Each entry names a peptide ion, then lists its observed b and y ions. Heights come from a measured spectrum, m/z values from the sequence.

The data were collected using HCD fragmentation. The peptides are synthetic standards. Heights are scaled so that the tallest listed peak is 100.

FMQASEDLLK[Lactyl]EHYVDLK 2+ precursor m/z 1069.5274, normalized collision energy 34
260.197 ... 100 (y2)
774.414 ... 94 (y6)
1103.573 ... 94 (y8)
1660.843 ... 74 (y13)
830.925 ... 73 (y13++)
903.457 ... 70 (y7)
279.116 ... 68 (b2)
407.175 ... 61 (b3)
147.113 ... 61 (y1)
1216.657 ... 60 (y9)
375.224 ... 35 (y3)
474.292 ... 31 (y4)
1329.741 ... 29 (y10)
1731.880 ... 26 (y14)
637.356 ... 25 (y5)

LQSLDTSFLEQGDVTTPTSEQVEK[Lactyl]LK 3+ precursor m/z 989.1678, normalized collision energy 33
1230.658 ... 100 (y10)
615.832 ... 33 (y10++)
1432.753 ... 25 (y12)
242.150 ... 25 (b2)
1032.557 ... 20 (y8)
1331.705 ... 17 (y11)
147.113 ... 14 (y1)
460.313 ... 13 (y3)
1133.605 ... 13 (y9)
260.197 ... 12 (y2)
688.424 ... 12 (y5)
816.483 ... 9 (y6)
557.293 ... 8 (b5)
329.182 ... 7 (b3)
945.525 ... 7 (y7)
589.356 ... 7 (y4)
892.441 ... 5 (b8)
658.341 ... 5 (b6)
442.266 ... 5 (b4)

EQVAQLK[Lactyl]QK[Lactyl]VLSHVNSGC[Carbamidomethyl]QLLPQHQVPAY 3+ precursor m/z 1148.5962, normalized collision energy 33
258.108 ... 100 (b2)
350.171 ... 80 (y3)
939.468 ... 52 (y8)
357.177 ... 33 (b3)
253.118 ... 13 (y2)
714.357 ... 11 (y6)
669.357 ... 11 (b6)
428.214 ... 10 (b4)
449.239 ... 10 (y4)
556.273 ... 8 (b5)
869.473 ... 8 (b7)
1052.552 ... 7 (y9)
182.081 ... 7 (y1)
1453.726 ... 6 (y12)
1197.647 ... 5 (b9)

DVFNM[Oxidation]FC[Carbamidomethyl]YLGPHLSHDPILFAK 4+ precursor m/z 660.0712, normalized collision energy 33
688.439 ... 100 (y6)
147.113 ... 81 (y1)
716.391 ... 64 (y13++)
478.302 ... 62 (y4)
215.103 ... 61 (b2)
365.218 ... 53 (y3)
218.150 ... 50 (y2)
772.933 ... 49 (y14++)
854.464 ... 41 (y15++)
1027.557 ... 40 (y9)
687.880 ... 38 (y12++)
639.354 ... 23 (y11++)
183.113 ... 17 (y3++)
803.466 ... 17 (y7)
344.723 ... 16 (y6++)

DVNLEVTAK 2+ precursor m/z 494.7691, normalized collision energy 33
774.436 ... 100 (y7)
319.198 ... 54 (y3)
547.309 ... 46 (y5)
215.103 ... 45 (b2)
418.266 ... 40 (y4)
660.393 ... 34 (y6)
329.146 ... 22 (b3)
147.113 ... 22 (y1)
218.150 ... 21 (y2)
442.230 ... 3 (b4)
330.700 ... 2 (y6++)

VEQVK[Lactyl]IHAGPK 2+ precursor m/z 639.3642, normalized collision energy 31
822.483 ... 100 (y7)
921.552 ... 77 (y8)
622.367 ... 75 (y6)
357.177 ... 67 (b3)
229.118 ... 64 (b2)
509.283 ... 53 (y5)
1049.610 ... 36 (y9)
301.187 ... 31 (y3)
372.224 ... 29 (y4)
525.309 ... 18 (y9++)
456.245 ... 14 (b4)
244.166 ... 11 (y2)
147.113 ... 11 (y1)
589.830 ... 9 (y10++)
1178.653 ... 6 (y10)
411.745 ... 6 (y7++)
769.445 ... 5 (b6)
906.504 ... 5 (b7)
656.361 ... 4 (b5)
461.279 ... 4 (y8++)
977.541 ... 3 (b8)
1034.563 ... 3 (b9)

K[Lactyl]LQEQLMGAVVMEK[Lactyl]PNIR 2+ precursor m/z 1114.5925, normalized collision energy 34
1058.566 ... 100 (y8)
175.119 ... 44 (y1)
1285.693 ... 34 (y11)
1416.734 ... 27 (y12)
314.207 ... 22 (b2)
499.299 ... 20 (y4)
1529.818 ... 17 (y13)
865.447 ... 13 (b14++)
442.266 ... 13 (b3)
699.415 ... 10 (y5)
959.498 ... 8 (y7)
1786.919 ... 8 (y15)
288.203 ... 7 (y2)
1157.635 ... 7 (y9)
571.309 ... 6 (b4)
1657.876 ... 6 (y14)
828.457 ... 6 (y6)
812.451 ... 5 (b6)

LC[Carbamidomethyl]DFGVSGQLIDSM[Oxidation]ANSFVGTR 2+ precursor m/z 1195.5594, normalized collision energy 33
175.119 ... 100 (y1)
333.188 ... 88 (y3)
1200.531 ... 41 (y11)
1426.699 ... 36 (y13)
851.437 ... 36 (y8)

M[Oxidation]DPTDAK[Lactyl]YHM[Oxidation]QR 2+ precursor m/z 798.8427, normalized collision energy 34
667.812 ... 100 (y10++)
587.272 ... 48 (y4)
750.335 ... 42 (y5)
1021.488 ... 32 (y7)
263.070 ... 31 (b2)
950.451 ... 25 (y6)
450.213 ... 25 (y3)
1136.515 ... 22 (y8)
1334.616 ... 20 (y10)
175.119 ... 19 (y1)
619.285 ... 15 (y9++)
1237.563 ... 14 (y9)
303.178 ... 12 (y2)
647.234 ... 10 (b6)
511.248 ... 9 (y7++)
568.761 ... 9 (y8++)
576.197 ... 8 (b5)
725.325 ... 6 (y11++)
360.122 ... 4 (b3)
847.350 ... 4 (b7)
475.729 ... 3 (y6++)
1449.643 ... 3 (y11)
461.170 ... 2 (b4)

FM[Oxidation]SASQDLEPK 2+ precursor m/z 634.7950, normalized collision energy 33
244.166 ... 100 (y2)
147.113 ... 98 (y1)
974.479 ... 61 (y9)
816.410 ... 29 (y7)
295.111 ... 29 (b2)
373.208 ... 16 (y3)

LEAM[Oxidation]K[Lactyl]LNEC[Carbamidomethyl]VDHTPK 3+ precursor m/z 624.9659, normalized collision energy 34
244.166 ... 100 (y2)
243.134 ... 98 (b2)
147.113 ... 42 (y1)
597.299 ... 39 (y5)
482.272 ... 38 (y4)
345.213 ... 36 (y3)
314.171 ... 29 (b3)
696.367 ... 28 (y6)
661.323 ... 17 (b5)
461.206 ... 12 (b4)
863.892 ... 12 (b14++)
1017.492 ... 10 (b8)

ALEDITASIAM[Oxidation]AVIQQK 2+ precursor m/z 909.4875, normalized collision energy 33
429.198 ... 100 (b4)
185.128 ... 77 (b2)
147.113 ... 73 (y1)
1276.693 ... 66 (y12)
904.492 ... 63 (y8)
516.314 ... 49 (y4)
1175.645 ... 46 (y11)
1104.608 ... 42 (y10)
403.230 ... 38 (y3)
1017.576 ... 34 (y9)
985.520 ... 33 (b10)
833.455 ... 31 (y7)
314.171 ... 24 (b3)
1504.804 ... 23 (y14)
686.420 ... 23 (y6)
615.382 ... 17 (y5)
275.171 ... 17 (y2)

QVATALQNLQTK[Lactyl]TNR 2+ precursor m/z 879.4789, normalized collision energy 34
1174.617 ... 100 (y9)
1046.559 ... 90 (y8)
1287.702 ... 75 (y10)
819.432 ... 58 (y6)
1530.823 ... 58 (y13)
1358.739 ... 48 (y11)
1459.786 ... 46 (y12)
228.134 ... 35 (b2)
691.373 ... 32 (y5)
175.119 ... 31 (y1)
932.516 ... 31 (y7)
390.210 ... 25 (y3)
299.171 ... 20 (b3)
590.326 ... 19 (y4)
289.162 ... 13 (y2)
471.256 ... 10 (b5)
400.219 ... 8 (b4)
712.399 ... 4 (b7)